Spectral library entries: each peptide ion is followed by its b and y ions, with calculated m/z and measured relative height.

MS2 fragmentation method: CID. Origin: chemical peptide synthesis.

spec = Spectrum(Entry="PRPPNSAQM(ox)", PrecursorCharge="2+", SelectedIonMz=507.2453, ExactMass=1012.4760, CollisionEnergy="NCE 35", peak_mz=[166.053,254.161,294.112,351.214,360.693,365.149,424.722,448.267,452.181,458.719,562.310,649.342,663.277,720.379,760.329,848.437], rel=[23,100,9,1,5,5,38,3,6,8,10,6,3,23,99,43], assignment=["y1","b2","y2","b3","b7^2","y3","b8^2","b4","y4","y8^2","b5","b6","y6","b7","y7","b8"])

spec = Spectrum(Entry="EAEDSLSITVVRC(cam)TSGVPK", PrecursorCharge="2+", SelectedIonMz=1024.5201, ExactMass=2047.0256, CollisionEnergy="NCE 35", peak_mz=[400.255,487.287,732.305,748.366,781.380,802.445,824.896,845.389,853.407,859.959,902.941,904.467,924.480,946.436,951.467,959.999,1003.535,1102.604,1144.573,1203.651,1300.674,1316.735,1403.767,1648.785,1705.806,1804.875], rel=[8,12,12,8,8,100,12,33,12,17,38,33,4,8,12,92,50,12,8,42,8,17,25,8,4,92], assignment=["y4","y5","b7","y7","b14^2","y15^2","b15^2","b8","b16^2","y16^2","b17^2","y8","y17^2","b9","b18^2","y18^2","y9","y10","b11","y11","b12","y12","y13","b15","b16","b17"])

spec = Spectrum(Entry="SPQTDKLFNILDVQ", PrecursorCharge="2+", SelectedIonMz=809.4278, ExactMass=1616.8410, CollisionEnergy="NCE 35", peak_mz=[246.145,361.172,414.198,474.256,529.225,572.803,587.340,629.346,653.356,657.320,686.859,701.383,717.385,736.393,765.912,770.404,848.451,917.473,961.535,1031.516,1089.630,1144.600,1204.657,1257.684,1305.705,1372.711,1471.779], rel=[6,7,2,19,8,4,6,5,1,9,89,14,4,100,4,12,6,25,3,11,3,45,2,34,3,20,19], assignment=["y2","y3","b4","y4","b5","b10^2","y5","b11^2","y11^2","b6","b12^2","y6","y12^2","b13^2","y13^2","b7","y7","b8","y8","b9","y9","b10","y10","b11","y11","b12","b13"])

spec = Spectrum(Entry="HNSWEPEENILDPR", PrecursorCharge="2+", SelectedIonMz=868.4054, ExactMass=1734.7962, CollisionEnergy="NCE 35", peak_mz=[252.109,272.172,339.141,387.199,525.220,654.263,727.410,799.876,856.452,880.358,1009.401,1082.548,1123.444,1211.590,1236.528,1349.612,1397.670,1464.639,1484.702,1598.745], rel=[2,46,1,2,2,19,3,2,3,2,4,32,16,6,3,4,4,100,10,1], assignment=["b2","y2","b3","y3","b4","b5","y6","y13^2","y7","b7","b8","y9","b9","y10","b10","b11","y11","b12","y12","y13"])